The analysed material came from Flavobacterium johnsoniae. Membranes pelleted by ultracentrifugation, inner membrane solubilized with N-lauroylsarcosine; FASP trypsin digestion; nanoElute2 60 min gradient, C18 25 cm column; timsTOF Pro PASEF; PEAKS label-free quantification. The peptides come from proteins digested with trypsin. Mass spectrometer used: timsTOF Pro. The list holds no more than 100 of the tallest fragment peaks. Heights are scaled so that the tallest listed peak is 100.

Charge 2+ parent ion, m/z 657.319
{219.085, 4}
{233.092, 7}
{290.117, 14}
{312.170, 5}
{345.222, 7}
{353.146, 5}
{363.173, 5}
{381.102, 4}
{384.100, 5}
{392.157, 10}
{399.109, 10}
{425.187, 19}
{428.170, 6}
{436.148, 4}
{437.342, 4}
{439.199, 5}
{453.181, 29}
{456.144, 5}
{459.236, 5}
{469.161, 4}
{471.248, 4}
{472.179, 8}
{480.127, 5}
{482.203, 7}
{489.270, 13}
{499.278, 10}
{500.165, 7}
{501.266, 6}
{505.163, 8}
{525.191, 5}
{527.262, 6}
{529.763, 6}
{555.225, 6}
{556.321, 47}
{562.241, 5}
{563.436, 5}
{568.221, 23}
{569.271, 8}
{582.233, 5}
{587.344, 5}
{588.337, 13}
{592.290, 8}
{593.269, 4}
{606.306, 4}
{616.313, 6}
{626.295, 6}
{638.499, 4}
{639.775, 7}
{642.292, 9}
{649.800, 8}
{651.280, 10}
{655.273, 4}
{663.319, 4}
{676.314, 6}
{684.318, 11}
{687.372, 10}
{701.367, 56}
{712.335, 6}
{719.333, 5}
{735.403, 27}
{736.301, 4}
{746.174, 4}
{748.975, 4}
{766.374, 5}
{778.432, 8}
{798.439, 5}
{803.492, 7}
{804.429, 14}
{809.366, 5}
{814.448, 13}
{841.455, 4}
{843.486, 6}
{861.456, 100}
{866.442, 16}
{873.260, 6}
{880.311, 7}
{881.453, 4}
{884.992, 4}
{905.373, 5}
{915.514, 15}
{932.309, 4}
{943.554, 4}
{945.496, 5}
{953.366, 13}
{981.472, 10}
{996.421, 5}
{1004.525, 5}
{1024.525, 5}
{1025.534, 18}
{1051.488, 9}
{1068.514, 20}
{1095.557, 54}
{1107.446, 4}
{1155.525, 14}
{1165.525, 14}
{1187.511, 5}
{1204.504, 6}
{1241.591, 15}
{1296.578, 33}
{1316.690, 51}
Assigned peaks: 556.32 [y5] | 804.43 [y7] | 861.46 [y8] | 1024.53 [y9] | 1095.56 [y10] | 290.12 [b3] | 453.18 [b4] | 593.27 [b6-CH4SO] | 425.19 [a4] | 439.20 [internal-AYGF]
Candidates, best first:
1. AM[+15.9949]AYGFTGPNLR (prob. 90%)
PTMs: oxidation on M2 | Formula: C58H88N16O17S | Share of listed intensity explained: 27% | Precursor neutral mass: 1312.623 Da | Residues the ladder does not order: A1-M2, F6-T7, G8-R12